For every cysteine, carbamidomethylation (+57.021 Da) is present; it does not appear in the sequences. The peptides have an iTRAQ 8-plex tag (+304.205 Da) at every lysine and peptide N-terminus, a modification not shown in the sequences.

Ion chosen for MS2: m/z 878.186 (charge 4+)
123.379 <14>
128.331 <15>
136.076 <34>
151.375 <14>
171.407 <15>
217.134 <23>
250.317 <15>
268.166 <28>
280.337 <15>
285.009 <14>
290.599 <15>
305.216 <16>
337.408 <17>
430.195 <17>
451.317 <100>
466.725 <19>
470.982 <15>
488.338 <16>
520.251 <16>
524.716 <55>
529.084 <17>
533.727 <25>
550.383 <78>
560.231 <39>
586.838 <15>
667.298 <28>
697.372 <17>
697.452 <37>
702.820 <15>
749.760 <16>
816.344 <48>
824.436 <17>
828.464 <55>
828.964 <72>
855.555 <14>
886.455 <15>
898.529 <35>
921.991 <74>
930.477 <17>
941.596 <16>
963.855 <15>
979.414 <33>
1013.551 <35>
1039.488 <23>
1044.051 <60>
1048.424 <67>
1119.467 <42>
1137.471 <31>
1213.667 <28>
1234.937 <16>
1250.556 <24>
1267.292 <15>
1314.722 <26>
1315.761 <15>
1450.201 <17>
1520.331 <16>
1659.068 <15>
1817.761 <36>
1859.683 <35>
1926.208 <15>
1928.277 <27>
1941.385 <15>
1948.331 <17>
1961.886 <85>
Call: unidentified

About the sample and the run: The sample was obtained from Phaeodactylum tricornutum. Recorded for this sample: material: cells; fraction: fraction 2. For these measurements the instrument was LTQ Orbitrap Velos.